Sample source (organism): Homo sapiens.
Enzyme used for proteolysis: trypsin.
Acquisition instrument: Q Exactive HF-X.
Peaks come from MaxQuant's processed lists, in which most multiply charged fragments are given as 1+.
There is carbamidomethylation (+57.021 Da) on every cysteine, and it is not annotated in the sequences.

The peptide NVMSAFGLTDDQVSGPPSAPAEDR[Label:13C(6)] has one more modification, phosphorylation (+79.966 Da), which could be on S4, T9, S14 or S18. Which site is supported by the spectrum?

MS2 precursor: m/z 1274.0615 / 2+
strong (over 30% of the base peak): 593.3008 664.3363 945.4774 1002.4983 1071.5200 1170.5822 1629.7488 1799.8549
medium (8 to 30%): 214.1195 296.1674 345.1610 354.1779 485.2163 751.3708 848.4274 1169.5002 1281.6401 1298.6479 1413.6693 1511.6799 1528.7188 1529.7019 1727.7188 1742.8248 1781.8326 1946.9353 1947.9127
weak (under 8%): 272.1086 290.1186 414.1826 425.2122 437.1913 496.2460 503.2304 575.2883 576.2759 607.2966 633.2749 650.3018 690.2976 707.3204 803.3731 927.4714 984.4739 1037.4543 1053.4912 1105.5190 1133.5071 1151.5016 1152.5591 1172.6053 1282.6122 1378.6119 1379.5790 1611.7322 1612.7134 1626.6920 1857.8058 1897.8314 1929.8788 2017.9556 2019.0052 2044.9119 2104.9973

Assigned site S14: NVMSAFGLTDDQVS[Phospho]GPPSAPAEDR[Label:13C(6)]. Supporting ion data: y8 at 848.4274, y9 at 945.4774 and y10 at 1002.4983. Fit: S14, not S18. Judged by b11 at 1151.5016, y11 at 1169.5002 and y15 at 1626.6920, the fit is to S14 and not to T9. A modification at S14 accounts for y11 at 1169.5002, y16 at 1727.7188 and y18 at 1897.8314, whereas one at S4 does not.

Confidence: secure, 99%
Peak identities:
* 214.12 = b2
* 272.11 = int. MSA-H2O
* 290.12 = int. MSA
* 296.17 = y2
* 345.16 = b3
* 414.18 = b4-H2O
* 425.21 = y3
* 485.22 = b5-H2O
* 496.25 = y4
* 503.23 = b5
* 575.29 = y5-H2O
* 576.28 = y5-NH3
* 593.30 = y5
* 633.27 = b6-NH3
* 650.30 = b6
* 664.34 = y6
* 690.30 = b7-NH3
* 707.32 = b7
* 751.37 = y7
* 803.37 = b8-NH3
* 848.43 = y8
* 927.47 = y9-H2O
* 945.48 = y9
* 1002.50 = y10
* 1071.52 = y11-H3PO4
* 1133.51 = b11-H2O
* 1151.50 = b11
* 1169.50 = y11
* 1170.58 = y12-H3PO4
* 1298.65 = y13-H3PO4
* 1413.67 = y14-H3PO4
* 1528.72 = y15-H3PO4
* 1626.69 = y15
* 1629.75 = y16-H3PO4
* 1727.72 = y16
* 1742.82 = y17-H3PO4
* 1799.85 = y18-H3PO4
* 1897.83 = y18
* 1946.94 = y19-H3PO4
* 2017.96 = y20-H3PO4
* 2044.91 = y19
* 2105.00 = y21-H3PO4